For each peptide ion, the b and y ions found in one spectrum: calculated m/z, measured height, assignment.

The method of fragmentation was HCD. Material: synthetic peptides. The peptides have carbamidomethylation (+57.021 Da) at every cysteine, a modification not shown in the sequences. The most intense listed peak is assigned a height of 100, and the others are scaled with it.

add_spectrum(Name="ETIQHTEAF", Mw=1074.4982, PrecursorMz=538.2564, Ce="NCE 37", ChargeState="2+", mass=[166.086, 231.098, 237.123, 604.273, 609.299, 710.347, 839.389], relInt=[100.0, 11.0, 18.0, 8.0, 10.0, 5.0, 5.0], ion=["y1+", "b2+", "y2+", "y5+", "b5+", "b6+", "b7+"])

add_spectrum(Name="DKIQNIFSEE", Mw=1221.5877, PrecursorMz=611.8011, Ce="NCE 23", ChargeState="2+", mass=[148.060, 244.129, 277.103, 356.703, 357.213, 364.135, 430.237, 473.753, 485.272, 511.203, 538.275, 599.315, 624.288, 712.399, 738.330, 859.467, 866.389, 946.499, 979.473, 1075.542], relInt=[99.0, 18.0, 44.0, 8.0, 20.0, 81.0, 9.0, 8.0, 51.0, 100.0, 10.0, 21.0, 19.0, 100.0, 27.0, 95.0, 11.0, 49.0, 7.0, 62.0], ion=["y1+", "b2+", "y2+", "b6++", "b3+", "y3+", "b7++", "b8++", "b4+", "y4+", "b9++", "b5+", "y5+", "b6+", "y6+", "b7+", "y7+", "b8+", "y8+", "b9+"])

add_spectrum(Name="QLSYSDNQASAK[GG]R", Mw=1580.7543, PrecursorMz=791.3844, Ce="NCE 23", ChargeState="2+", mass=[175.119, 242.150, 329.182, 417.257, 488.294, 492.245, 545.765, 575.326, 627.297, 646.363, 670.813, 694.304, 727.355, 888.465, 1003.492, 1007.443, 1090.524, 1094.475, 1340.619, 1407.650], relInt=[29.0, 61.0, 28.0, 21.0, 24.0, 14.0, 10.0, 59.0, 19.0, 53.0, 91.0, 16.0, 16.0, 49.0, 41.0, 16.0, 100.0, 9.0, 99.0, 11.0], ion=["y1+", "b2+", "b3+", "y2+", "y3+", "b4+", "y9++", "y4+", "y10++", "y5+", "y11++", "b6+", "y12++", "y7+", "y8+", "b9+", "y9+", "b10+", "y11+", "b12+"])

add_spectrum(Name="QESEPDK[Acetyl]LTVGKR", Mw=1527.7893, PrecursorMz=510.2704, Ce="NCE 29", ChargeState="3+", mass=[175.119, 258.108, 280.679, 337.221, 360.235, 422.274, 459.304, 479.788, 528.314, 560.352, 592.835, 636.351, 673.436, 686.263, 700.873, 843.541, 856.368, 958.568, 1055.621], relInt=[5.0, 3.0, 3.0, 3.0, 11.0, 8.0, 10.0, 4.0, 100.0, 27.0, 2.0, 16.0, 13.0, 3.0, 2.0, 3.0, 1.0, 3.0, 4.0], ion=["y1+", "b2+", "y5++", "y6++", "y3+", "y7++", "y4+", "y8++", "y9++", "y5+", "y10++", "y11++", "y6+", "b6+", "y12++", "y7+", "b7+", "y8+", "y9+"])

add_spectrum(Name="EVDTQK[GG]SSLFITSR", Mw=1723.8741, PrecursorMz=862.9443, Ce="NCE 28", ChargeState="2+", mass=[175.119, 229.118, 262.151, 344.145, 363.199, 445.193, 476.283, 573.251, 576.822, 623.351, 640.852, 691.375, 732.372, 736.435, 815.389, 823.467, 902.421, 910.499, 989.453, 1102.537, 1152.637, 1249.606, 1280.696, 1362.690, 1381.743, 1496.770], relInt=[8.0, 7.0, 16.0, 7.0, 59.0, 7.0, 33.0, 6.0, 7.0, 40.0, 9.0, 22.0, 2.0, 17.0, 10.0, 36.0, 5.0, 100.0, 1.0, 4.0, 50.0, 3.0, 13.0, 4.0, 6.0, 8.0], ion=["y1+", "b2+", "y2+", "b3+", "y3+", "b4+", "y4+", "b5+", "y9++", "y5+", "y10++", "y11++", "b12++", "y6+", "b6+", "y7+", "b7+", "y8+", "b8+", "b9+", "y9+", "b10+", "y10+", "b11+", "y11+", "y12+"])

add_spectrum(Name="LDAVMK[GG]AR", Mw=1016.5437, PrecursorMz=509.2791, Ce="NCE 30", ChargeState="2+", mass=[175.119, 229.118, 246.156, 300.155, 310.171, 359.705, 395.224, 399.224, 488.294, 619.334, 718.403, 772.402, 789.440, 904.467], relInt=[6.0, 42.0, 11.0, 40.0, 5.0, 5.0, 6.0, 4.0, 25.0, 100.0, 33.0, 2.0, 66.0, 36.0], ion=["y1+", "b2+", "y2+", "b3+", "y4++", "y5++", "y6++", "b4+", "y3+", "y4+", "y5+", "b6+", "y6+", "y7+"])

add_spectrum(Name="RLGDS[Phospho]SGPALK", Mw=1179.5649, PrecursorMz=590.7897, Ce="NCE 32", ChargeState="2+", mass=[147.113, 260.197, 270.192, 327.214, 331.234, 425.676, 428.287, 442.241, 461.195, 485.308, 572.340, 609.239, 739.339, 753.293, 911.387, 921.383, 1034.467], relInt=[100.0, 64.0, 19.0, 4.0, 7.0, 8.0, 23.0, 44.0, 3.0, 11.0, 26.0, 5.0, 5.0, 71.0, 3.0, 77.0, 30.0], ion=["y1+", "y2+", "b2+", "b3+", "y3+", "b8++", "y4+", "b4+", "b9++", "y5+", "y6+", "b5+", "y7+", "b7+", "y9+", "b9+", "b10+"])

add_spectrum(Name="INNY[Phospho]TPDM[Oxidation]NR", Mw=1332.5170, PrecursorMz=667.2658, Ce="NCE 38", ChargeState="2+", mass=[175.119, 228.134, 289.162, 324.642, 342.177, 436.197, 551.224, 585.207, 648.277, 749.325, 992.354, 1106.397], relInt=[34.0, 38.0, 9.0, 12.0, 11.0, 29.0, 6.0, 6.0, 100.0, 39.0, 16.0, 12.0], ion=["y1+", "b2+", "y2+", "y5++", "b3+", "y3+", "y4+", "b4+", "y5+", "y6+", "y7+", "y8+"])

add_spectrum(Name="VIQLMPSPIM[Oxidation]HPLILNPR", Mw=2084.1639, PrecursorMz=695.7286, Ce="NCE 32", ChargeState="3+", mass=[175.119, 213.160, 272.172, 341.218, 386.215, 411.763, 454.302, 480.293, 499.299, 553.811, 585.343, 610.353, 612.383, 658.879, 702.395, 725.467, 750.921, 816.442, 822.520, 872.984, 937.013, 959.578, 1106.614, 1316.751, 1403.783], relInt=[2.0, 18.0, 7.0, 66.0, 6.0, 5.0, 24.0, 4.0, 7.0, 6.0, 4.0, 2.0, 6.0, 72.0, 17.0, 2.0, 100.0, 34.0, 61.0, 7.0, 2.0, 24.0, 8.0, 4.0, 2.0], ion=["y1+", "b2+", "y2+", "b3+", "y3+", "y7++", "b4+", "y8++", "y4+", "y9++", "b5+", "y10++", "y5+", "y11++", "y12++", "y6+", "y13++", "y14++", "y7+", "y15++", "y16++", "y8+", "y9+", "y11+", "y12+"])

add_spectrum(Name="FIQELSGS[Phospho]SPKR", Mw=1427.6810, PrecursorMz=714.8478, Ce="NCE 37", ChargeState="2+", mass=[175.119, 261.160, 389.218, 400.267, 456.221, 518.261, 631.345, 711.319, 718.377, 798.351, 911.435], relInt=[92.0, 33.0, 43.0, 100.0, 8.0, 40.0, 9.0, 12.0, 22.0, 42.0, 17.0], ion=["y1+", "b2+", "b3+", "y3+", "y8++", "b4+", "b5+", "y6+", "b6+", "y7+", "y8+"])